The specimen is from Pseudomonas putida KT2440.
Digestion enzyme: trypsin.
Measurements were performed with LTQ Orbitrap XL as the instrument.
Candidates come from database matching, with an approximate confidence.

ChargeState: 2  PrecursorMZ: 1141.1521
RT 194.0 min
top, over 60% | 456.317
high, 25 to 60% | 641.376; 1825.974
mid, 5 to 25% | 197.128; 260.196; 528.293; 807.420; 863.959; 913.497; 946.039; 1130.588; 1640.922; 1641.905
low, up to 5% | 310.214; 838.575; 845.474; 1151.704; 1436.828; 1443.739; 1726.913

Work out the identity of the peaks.
456.32 = y4; 1825.97 = b17; 641.38 = b5; 1640.92 = y16; 528.29 = b4; 913.50 = b17^2; 863.96 = b16^2; 1130.59 = b10; 807.42 = b15^2; 197.13 = internal VP; 260.20 = y2; 946.04 = y18^2; 838.58 = y8; 1443.74 = b13; 1151.70 = y11; 1726.91 = b16; 1436.83 = y14; 310.21 = internal LVP; 845.47 = b7

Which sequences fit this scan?
KYVHIGFAVDTPDGLLVPVIK, 0.99